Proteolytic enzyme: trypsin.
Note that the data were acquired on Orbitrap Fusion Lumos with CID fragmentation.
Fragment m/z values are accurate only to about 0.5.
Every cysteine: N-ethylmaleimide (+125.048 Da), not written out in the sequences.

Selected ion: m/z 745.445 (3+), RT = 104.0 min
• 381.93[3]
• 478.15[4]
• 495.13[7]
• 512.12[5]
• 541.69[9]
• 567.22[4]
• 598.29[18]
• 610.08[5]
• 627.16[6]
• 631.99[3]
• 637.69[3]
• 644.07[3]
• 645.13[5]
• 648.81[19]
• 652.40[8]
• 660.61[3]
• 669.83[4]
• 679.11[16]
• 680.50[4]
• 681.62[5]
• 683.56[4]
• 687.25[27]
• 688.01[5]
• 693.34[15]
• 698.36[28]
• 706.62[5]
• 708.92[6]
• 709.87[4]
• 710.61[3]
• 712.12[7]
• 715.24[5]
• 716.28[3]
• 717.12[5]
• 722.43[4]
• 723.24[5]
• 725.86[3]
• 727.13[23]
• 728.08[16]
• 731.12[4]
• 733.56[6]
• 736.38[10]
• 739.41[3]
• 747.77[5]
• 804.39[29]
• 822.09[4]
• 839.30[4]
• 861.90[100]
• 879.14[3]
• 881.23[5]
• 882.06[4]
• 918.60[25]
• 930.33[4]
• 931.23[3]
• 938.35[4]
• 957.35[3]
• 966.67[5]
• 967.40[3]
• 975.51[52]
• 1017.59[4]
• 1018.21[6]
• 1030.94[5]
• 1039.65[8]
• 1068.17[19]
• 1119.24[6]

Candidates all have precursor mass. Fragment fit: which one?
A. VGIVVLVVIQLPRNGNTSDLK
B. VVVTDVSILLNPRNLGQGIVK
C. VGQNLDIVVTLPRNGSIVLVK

C, sequence VGQNLDIVVTLPRNGSIVLVK. Matches among the b and y ions: 5 for A, 7 for B and 16 for C.

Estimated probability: 0.99
Peak labels: y16++ = 861.90; y18++ = 975.51; y15++ = 804.39; y13++ or y7-NH3+ = 698.36; y17++ = 918.60; y20++ = 1068.17; y12++ = 648.81; y11++ = 598.29; y19+++ = 693.34; y10++ = 541.69; b6+ = 627.16; b5+ = 512.12; y7+ = 715.24; b8+ = 839.30; y7+ isotope = 716.28